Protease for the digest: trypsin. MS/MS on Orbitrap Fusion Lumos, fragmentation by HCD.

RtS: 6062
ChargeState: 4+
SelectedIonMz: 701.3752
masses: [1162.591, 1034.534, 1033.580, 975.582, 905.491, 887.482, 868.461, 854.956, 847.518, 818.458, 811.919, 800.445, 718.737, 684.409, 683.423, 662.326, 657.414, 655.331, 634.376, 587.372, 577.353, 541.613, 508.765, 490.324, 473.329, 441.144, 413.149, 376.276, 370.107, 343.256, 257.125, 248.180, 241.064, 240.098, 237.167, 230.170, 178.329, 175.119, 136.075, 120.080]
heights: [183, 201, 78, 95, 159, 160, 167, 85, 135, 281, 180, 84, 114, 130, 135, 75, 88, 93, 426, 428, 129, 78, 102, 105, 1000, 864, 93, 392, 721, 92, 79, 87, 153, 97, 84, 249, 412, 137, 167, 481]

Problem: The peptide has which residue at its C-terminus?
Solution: K, that is, lysine.

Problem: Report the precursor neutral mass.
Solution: Subtract 1.00728 from the m/z and multiply the result by 4: 2801.472 Da.

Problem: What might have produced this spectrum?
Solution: (+229.16)-IFSGPSSEQFGYAVQQFINPK(+229.16) 0.99

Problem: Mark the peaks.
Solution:
120.080	F immonium
136.075	Y immonium
230.170	cleaved tag
237.167	y2^2
257.125	internal-QQ
343.256	b1
376.276	y1
473.329	y2
490.324	b2
577.353	b3
587.372	y3
634.376	b4
683.423	y4-NH3
800.445	b6-H2O
818.458	b6
847.518	y5
887.482	b7-H2O
905.491	b7
975.582	y6
1034.534	b8
1162.591	b9

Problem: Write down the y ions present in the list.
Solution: y1, y2, y3, y5 and y6.

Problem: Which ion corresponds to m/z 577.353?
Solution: The peak at m/z 577.353 is assigned to b3, which represents the first 3 residues (IFS), charge 1+.